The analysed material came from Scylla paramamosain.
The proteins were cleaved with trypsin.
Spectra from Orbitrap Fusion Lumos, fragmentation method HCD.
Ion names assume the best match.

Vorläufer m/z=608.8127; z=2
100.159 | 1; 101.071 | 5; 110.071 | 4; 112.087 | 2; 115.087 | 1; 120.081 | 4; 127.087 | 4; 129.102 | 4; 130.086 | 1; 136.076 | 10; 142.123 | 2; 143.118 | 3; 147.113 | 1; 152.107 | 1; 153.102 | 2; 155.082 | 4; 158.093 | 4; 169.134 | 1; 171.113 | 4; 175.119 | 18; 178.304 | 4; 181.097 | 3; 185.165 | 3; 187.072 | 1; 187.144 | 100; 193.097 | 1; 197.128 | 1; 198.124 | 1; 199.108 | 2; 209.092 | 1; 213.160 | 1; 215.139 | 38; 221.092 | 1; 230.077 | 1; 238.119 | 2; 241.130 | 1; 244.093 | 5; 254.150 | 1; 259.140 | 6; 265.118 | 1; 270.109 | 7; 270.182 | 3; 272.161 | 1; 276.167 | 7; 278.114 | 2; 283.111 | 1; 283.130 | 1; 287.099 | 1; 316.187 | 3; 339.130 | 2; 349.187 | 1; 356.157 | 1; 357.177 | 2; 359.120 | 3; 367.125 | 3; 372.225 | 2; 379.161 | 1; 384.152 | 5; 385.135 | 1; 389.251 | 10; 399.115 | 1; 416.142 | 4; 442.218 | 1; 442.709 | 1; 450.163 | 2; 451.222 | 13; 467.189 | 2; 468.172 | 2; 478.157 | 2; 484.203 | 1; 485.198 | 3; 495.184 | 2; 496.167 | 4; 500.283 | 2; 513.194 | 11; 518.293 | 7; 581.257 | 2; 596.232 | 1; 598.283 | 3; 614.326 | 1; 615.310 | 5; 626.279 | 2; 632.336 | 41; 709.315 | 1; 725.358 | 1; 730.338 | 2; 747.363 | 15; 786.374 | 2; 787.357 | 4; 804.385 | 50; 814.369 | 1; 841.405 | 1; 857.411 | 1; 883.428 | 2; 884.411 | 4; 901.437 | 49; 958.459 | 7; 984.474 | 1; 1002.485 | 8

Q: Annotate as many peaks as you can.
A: 112.087 imm. R-NH3, 127.087 int. PG-CO, 155.082 int. PG, 158.093 y1-NH3, 171.113 int. TP-CO, 175.119 y1, 181.097 int. TP-H2O, 187.144 a2, 197.128 b2-H2O, 199.108 int. TP, 215.139 b2, 230.077 int. DN, 244.093 int. NE, 259.140 y2-NH3, 270.109 int. PGD, 276.167 y2, 287.099 int. GDN, 316.187 b3, 357.177 int. NEI, 359.120 int. DNE, 372.225 y3-NH3, 384.152 int. PGDN, 389.251 y3, 416.142 int. GDNE, 442.218 y8-H2O++, 442.709 y8-NH3++, 451.222 y8++, 500.283 y4-H2O, 513.194 int. PGDNE, 518.293 y4, 614.326 y5-H2O, 615.310 y5-NH3, 626.279 int. PGDNEI, 632.336 y5, 730.338 y6-NH3, 747.363 y6, 786.374 y7-H2O, 787.357 y7-NH3, 804.385 y7, 883.428 y8-H2O, 884.411 y8-NH3, 901.437 y8, 984.474 y9-H2O, 1002.485 y9

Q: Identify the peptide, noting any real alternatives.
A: TLTPGDNEITR 99%

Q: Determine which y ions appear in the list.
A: y1, y2, y3, y4, y5, y6, y7, y8 and y9.